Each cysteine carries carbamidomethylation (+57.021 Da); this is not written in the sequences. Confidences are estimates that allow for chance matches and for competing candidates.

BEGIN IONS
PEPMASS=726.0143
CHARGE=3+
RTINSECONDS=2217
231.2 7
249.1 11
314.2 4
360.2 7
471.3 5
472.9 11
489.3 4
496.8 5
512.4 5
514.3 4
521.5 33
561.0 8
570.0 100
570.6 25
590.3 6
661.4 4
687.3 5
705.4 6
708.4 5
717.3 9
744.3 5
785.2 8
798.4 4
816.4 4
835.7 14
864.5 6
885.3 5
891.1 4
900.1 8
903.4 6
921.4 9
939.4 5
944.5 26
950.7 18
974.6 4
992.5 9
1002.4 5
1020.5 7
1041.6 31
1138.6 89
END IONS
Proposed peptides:
1) EFTETDESVPPPGEEEKKK 99%
Formula: C94H146N22O37; Calculated monoisotopic mass: 2175.0219 Da; Precursor error: -0.4 ppm; Organism: Pogona vitticeps; Observed mass: 2175.021 Da
Peaks accounted for: 249.1 -> a2, 360.2 -> b3-H2O, 472.9 -> y8++, 489.3 -> b4-H2O, 512.4 -> y9-H2O++, 514.3 -> y4-H2O, 521.5 -> y9++, 561.0 -> y10-H2O++, 570.0 -> y10++, 590.3 -> b5-H2O, 661.4 -> y5, 705.4 -> b6-H2O, 785.2 -> y14++, 835.7 -> y15++, 900.1 -> y16++, 921.4 -> b8-H2O, 939.4 -> b8, 944.5 -> y8, 950.7 -> y17++, 1020.5 -> b9-H2O, 1041.6 -> y9, 1138.6 -> y10

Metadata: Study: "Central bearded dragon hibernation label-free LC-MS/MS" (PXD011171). The sample is from Pogona vitticeps. Digestion of the proteins employed trypsin. The instrument used was Orbitrap Fusion Lumos. Fragment m/z values are accurate only to about 0.5.